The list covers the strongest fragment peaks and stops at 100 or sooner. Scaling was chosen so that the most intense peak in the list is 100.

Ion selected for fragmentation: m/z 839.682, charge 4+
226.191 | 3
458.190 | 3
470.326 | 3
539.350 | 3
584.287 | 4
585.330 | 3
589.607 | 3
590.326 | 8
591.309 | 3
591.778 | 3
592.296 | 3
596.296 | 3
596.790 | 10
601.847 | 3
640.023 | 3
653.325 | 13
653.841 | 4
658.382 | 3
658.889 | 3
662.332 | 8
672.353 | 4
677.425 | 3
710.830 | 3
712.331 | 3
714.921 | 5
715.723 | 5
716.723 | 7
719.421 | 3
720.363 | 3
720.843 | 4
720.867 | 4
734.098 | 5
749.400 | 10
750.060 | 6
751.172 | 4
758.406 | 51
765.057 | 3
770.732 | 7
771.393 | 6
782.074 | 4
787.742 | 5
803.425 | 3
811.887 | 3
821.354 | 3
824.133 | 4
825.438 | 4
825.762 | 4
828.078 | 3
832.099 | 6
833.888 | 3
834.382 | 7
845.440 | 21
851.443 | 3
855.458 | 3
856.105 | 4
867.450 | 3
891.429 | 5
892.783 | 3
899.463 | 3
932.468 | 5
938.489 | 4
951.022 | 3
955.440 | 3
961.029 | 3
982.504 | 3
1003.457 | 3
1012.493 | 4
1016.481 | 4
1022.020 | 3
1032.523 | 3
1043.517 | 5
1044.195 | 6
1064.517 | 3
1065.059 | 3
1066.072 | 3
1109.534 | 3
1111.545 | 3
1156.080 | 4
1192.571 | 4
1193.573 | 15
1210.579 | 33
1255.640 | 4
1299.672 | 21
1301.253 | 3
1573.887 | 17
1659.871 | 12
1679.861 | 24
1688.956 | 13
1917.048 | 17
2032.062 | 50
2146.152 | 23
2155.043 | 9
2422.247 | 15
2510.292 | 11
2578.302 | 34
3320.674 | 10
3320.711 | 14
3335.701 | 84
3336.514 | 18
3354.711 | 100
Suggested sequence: unidentified
Neutral mass: 3354.699 Da

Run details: The sample was sourced from Homo sapiens. The protease here was trypsin. The fragmentation method was CID, and the measurements were made on timsTOF Pro.